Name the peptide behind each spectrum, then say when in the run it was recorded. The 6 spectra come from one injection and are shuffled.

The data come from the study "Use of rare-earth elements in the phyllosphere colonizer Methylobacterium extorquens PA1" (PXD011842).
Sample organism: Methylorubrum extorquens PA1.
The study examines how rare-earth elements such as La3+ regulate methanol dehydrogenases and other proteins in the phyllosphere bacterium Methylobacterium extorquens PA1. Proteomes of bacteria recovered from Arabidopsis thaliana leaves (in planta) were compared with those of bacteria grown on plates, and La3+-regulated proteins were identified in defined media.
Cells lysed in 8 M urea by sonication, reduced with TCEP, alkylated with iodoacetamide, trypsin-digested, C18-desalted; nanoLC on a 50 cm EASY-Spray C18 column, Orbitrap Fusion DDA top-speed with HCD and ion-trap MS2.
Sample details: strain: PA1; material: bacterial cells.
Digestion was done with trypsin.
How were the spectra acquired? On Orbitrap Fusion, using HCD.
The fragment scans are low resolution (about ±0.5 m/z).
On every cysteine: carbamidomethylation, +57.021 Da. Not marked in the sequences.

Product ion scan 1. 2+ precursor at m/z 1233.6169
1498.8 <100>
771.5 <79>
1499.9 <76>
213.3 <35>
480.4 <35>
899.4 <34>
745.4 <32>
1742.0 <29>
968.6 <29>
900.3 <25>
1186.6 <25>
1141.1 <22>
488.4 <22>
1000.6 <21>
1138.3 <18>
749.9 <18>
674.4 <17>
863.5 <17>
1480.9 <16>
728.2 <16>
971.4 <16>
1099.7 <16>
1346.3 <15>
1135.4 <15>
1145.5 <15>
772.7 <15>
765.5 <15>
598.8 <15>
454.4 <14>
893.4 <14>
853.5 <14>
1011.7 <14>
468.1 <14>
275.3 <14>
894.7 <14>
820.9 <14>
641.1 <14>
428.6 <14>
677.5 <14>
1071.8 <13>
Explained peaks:
b2	213.3
y4	488.4
y5	674.4
y13^2+	749.9
y6	771.5
b9	853.5
y7	899.4
b10	968.6
y8	1000.6
y9	1071.8
y10	1186.6
y13-H2O	1480.9
y13	1498.8
y13 isotope	1499.9
y16	1742.0
Best match: VLAQLAEAGDPTNDATKPWPESR (almost certain)
Retention time: 60.5 min

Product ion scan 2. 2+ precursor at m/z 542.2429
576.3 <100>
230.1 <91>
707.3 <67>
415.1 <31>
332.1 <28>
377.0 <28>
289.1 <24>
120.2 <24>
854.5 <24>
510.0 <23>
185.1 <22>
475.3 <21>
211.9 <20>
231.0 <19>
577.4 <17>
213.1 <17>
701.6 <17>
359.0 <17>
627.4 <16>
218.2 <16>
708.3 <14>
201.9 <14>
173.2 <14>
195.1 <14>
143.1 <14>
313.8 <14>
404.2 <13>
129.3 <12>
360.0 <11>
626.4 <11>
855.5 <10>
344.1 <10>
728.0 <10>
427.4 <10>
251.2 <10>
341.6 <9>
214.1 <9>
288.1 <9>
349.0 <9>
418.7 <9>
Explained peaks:
imm. F	120.2
y2	218.2
b2	230.1
y3	289.1
b3-H2O	359.0
b3	377.0
y4	404.2
y5	475.3
y6	576.3
y6 isotope	577.4
y7	707.3
y7 isotope	708.3
y8	854.5
y8 isotope	855.5
Best match: DNFMTADAAK (almost certain)
Retention time: 37.1 min

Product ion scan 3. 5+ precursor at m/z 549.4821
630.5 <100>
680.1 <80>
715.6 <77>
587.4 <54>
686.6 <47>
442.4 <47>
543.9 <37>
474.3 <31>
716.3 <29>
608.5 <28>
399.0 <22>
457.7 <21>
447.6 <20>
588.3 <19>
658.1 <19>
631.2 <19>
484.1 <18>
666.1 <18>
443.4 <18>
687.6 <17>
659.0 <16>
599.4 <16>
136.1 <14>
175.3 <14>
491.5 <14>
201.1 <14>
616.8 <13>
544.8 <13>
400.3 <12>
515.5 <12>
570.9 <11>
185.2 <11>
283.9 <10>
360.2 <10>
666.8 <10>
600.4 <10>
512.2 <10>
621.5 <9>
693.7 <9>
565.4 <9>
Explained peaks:
imm. Y	136.1
y1	175.3
y3	360.2
y7^2+	400.3
y4	474.3
y9^2+	515.5
y10^2+	543.9
y5	587.4
y5 isotope	588.3
y11^2+	608.5
b11^2+	630.5
y12^2+	658.1
b12^2+	680.1
y6	686.6
y6 isotope	687.6
y13^2+	693.7
b13^2+	715.6
Best match: YDSVHGRFPAEVAVEGDDIVINGKR (almost certain)
Retention time: 55.7 min

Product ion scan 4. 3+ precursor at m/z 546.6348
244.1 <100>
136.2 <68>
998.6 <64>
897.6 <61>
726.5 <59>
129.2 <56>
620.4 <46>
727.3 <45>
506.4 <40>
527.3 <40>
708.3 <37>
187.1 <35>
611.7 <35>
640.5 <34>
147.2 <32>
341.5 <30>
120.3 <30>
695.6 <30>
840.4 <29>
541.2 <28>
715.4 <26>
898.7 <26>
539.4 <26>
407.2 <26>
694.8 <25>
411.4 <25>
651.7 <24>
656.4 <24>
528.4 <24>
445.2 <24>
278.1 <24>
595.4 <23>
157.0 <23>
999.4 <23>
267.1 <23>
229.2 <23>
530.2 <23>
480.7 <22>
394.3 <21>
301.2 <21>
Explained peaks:
y1-H2O	129.2
imm. Y	136.2
y1	147.2
y2	244.1
b3	301.2
y3	407.2
y4	506.4
b5	527.3
y5	620.4
b6	640.5
y7	840.4
y8	897.6
y8 isotope	898.7
y9	998.6
y9 isotope	999.4
Best match: GKDLIITGGYNVYPK (almost certain)
Retention time: 53.2 min

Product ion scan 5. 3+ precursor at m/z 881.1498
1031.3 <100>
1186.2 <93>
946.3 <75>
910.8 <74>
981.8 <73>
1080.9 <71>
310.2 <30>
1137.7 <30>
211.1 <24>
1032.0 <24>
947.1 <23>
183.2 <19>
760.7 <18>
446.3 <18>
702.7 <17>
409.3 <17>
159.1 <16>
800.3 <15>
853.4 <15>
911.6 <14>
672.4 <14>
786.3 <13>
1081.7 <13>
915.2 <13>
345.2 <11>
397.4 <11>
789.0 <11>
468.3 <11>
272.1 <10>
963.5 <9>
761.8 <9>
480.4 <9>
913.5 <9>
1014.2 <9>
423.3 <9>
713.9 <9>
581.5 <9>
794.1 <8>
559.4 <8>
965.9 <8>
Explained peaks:
b2	159.1
b3	272.1
y3	345.2
y4	446.3
y5	559.4
b6	581.5
y6	672.4
y14^2+	760.7
y8	800.3
y16^2+	853.4
y18^2+	910.8
y19^2+	946.3
y20^2+	981.8
y21^2+	1031.3
y22^2+	1080.9
Best match: SALPLVVAAGGGERDYAVDGAILTGLR (almost certain)
Retention time: 88.1 min

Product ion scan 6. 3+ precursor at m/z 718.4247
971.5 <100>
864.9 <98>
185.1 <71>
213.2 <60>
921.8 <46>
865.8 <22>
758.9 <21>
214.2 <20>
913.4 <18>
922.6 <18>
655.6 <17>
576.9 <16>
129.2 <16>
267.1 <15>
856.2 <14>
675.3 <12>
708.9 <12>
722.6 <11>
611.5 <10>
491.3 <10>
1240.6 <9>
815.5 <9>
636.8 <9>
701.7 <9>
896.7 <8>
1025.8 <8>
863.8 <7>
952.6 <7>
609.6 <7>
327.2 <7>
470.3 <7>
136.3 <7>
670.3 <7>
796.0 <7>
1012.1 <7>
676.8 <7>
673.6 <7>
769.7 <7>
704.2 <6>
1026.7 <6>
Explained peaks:
y1-H2O	129.2
imm. Y	136.3
a2	185.1
b2	213.2
y4-NH3	470.3
y15^3+	576.9
y11-H2O^2+	611.5
y6	655.6
y12^2+	676.8
y13^2+	758.9
y15^2+	864.9
y8	896.7
y16^2+	921.8
y17^2+	971.5
y9	1025.8
y9 isotope	1026.7
b11-NH3	1240.6
Best match: VLVNPDYIDVEKLPAVLKK (almost certain)
Retention time: 71.9 min